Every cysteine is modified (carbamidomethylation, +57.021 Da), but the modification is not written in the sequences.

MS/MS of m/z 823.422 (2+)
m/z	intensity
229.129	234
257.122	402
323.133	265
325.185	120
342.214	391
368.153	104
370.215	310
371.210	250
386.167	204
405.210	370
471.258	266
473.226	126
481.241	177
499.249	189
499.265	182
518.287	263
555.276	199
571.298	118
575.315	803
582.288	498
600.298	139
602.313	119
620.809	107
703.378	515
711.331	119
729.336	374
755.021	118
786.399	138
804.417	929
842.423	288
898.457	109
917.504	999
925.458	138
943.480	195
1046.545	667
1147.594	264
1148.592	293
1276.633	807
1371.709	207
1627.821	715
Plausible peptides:
1. GGAAIETEITQGLETR (very strong)
Mods: none
Calculated monoisotopic mass: 1644.8319 Da
Explained intensity: 79%
Source protein: histidine kinase (CCNA_03027, A0A0H3CDR0)
Residues whose order the peaks leave open: G1-A4, E14-R16
What each peak is: a4 (229.129); b4 (257.122); a5 (342.214); b5 (370.215); y3 (405.210); a6 (471.258); internal IETE (473.226); b6-H2O (481.241); b6 (499.249); y4 (518.287); y5 (575.315); b7-H2O (582.288); b7 (600.298); y6 (703.378); b8-H2O (711.331); b8 (729.336); y7-H2O (786.399); y7 (804.417); b9 (842.423); y8 (917.504); b10-H2O (925.458); b10 (943.480); y9 (1046.545); y10 (1147.594); y10 13C (1148.592); y11 (1276.633); y12-H2O (1371.709)

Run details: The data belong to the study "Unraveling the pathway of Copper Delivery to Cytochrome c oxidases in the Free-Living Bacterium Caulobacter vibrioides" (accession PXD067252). The specimen is from Caulobacter vibrioides NA1000. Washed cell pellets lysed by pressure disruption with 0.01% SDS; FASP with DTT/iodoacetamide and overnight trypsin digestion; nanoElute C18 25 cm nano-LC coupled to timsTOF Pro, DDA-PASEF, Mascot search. Sample conditions: strain: NA1000; material: whole cells. Protease used: trypsin. Instrument used: timsTOF Pro.